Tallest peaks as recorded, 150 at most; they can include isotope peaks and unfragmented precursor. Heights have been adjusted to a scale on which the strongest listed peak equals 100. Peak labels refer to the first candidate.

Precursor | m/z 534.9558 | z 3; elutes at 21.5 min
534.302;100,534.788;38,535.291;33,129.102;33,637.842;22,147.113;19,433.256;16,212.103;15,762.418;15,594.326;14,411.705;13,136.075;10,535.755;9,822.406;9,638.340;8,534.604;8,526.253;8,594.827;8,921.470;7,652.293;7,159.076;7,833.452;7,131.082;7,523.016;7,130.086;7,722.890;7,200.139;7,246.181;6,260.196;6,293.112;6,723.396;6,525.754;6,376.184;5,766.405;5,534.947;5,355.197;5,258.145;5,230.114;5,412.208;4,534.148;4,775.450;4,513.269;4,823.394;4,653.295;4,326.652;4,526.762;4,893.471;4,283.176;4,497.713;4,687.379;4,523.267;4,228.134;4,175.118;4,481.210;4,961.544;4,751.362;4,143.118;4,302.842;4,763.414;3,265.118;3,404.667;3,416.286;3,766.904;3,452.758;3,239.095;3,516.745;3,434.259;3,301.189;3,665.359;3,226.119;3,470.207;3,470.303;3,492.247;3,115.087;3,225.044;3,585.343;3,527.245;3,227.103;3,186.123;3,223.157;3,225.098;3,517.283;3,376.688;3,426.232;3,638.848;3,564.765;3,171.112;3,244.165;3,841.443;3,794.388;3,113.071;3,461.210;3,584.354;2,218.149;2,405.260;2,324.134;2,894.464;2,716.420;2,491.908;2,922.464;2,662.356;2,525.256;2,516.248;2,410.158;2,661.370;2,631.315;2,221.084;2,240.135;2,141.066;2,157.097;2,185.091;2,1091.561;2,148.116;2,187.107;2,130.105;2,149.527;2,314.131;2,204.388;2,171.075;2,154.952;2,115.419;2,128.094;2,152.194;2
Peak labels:
  129.102 y1-H2O+
  130.086 y1-NH3+
  130.105 y1-H2O+ iso1
  131.082 a2+
  141.066 b2-H2O+
  147.113 y1+
  148.116 y1+ iso1
  159.076 b2+
  200.139 y2-H2O+
  212.103 b3-H2O+
  218.149 y2+
  230.114 b3+
  240.135 SAV-H2O internal
  258.145 SAV internal
  355.197 PEK internal
  426.232 PEKA internal
  513.269 b6+
  594.326 y11++
  594.827 y11++ iso1
  637.842 y12++
  638.340 y12++ iso1
  665.359 y6+
  687.379 y13++
  722.890 y14++
  723.396 y14++ iso1
  762.418 y7+
  766.405 y15++
  766.904 y15++ iso1
  833.452 y8+
  841.443 b9+
  921.470 b10-NH3+
  961.544 y9+
Candidate: ASAVSPEKAPMTSKAK [0.99]
PTMs: none; Formula: C68H119N19O23S; Explained intensity: 32%; Backbone bonds with an ion: 12 of 15; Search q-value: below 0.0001; Source protein: Treacle protein (Tcof1, O08784); Protein positions: 1212-1227; Residues the ladder does not order: M11-K14

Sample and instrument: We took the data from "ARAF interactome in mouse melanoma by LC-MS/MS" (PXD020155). The biological material was derived from Mus musculus. Sample conditions: strain: NRAS-mutated mouse melanoma cells; material: cultured melanoma cells; medium: HAM F-12 with 10% fetal bovine serum; extract: anti-ARAF immunoprecipitation, on-bead tryptic digest. Protease used: trypsin. How were the spectra acquired? On Q Exactive HF-X, using HCD.